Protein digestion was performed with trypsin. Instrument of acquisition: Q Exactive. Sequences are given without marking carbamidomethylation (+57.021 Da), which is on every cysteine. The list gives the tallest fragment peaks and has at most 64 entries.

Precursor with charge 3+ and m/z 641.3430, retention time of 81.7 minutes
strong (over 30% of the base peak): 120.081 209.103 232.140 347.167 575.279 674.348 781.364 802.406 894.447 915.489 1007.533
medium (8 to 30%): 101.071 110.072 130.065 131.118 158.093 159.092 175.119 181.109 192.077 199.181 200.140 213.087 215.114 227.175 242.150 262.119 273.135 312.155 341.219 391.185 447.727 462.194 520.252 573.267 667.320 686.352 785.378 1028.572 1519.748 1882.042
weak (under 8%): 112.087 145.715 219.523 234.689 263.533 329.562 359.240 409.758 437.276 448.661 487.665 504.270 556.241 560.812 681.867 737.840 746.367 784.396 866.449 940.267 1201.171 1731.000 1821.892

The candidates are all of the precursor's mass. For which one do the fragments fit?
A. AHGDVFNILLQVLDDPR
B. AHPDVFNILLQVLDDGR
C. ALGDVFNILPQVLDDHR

AHPDVFNILLQVLDDGR, option B.

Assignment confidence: 0.99
Identified fragments: 101.071 -> Q immonium | 110.072 -> H immonium | 112.087 -> R-NH3 immonium | 120.081 -> F immonium | 158.093 -> y1-NH3 | 175.119 -> y1 | 181.109 -> a2 | 199.181 -> int IL-CO | 209.103 -> b2 | 213.087 -> int PD | 215.114 -> y2-NH3 | 227.175 -> int IL | 232.140 -> y2 | 242.150 -> int LQ | 262.119 -> int FN | 312.155 -> int PDV | 341.219 -> int NIL | 347.167 -> y3 | 391.185 -> b7++ | 447.727 -> b8++ | 462.194 -> y4 | 504.270 -> b9++ | 520.252 -> b5 | 560.812 -> b10++ | 573.267 -> int PDVFN | 575.279 -> y5 | 667.320 -> b6 | 674.348 -> y6 | 686.352 -> int PDVFNI | 781.364 -> b7 | 784.396 -> y7-H2O | 785.378 -> y7-NH3 | 802.406 -> y7 | 866.449 -> a8 | 894.447 -> b8 | 915.489 -> y8 | 1007.533 -> b9 | 1028.572 -> y9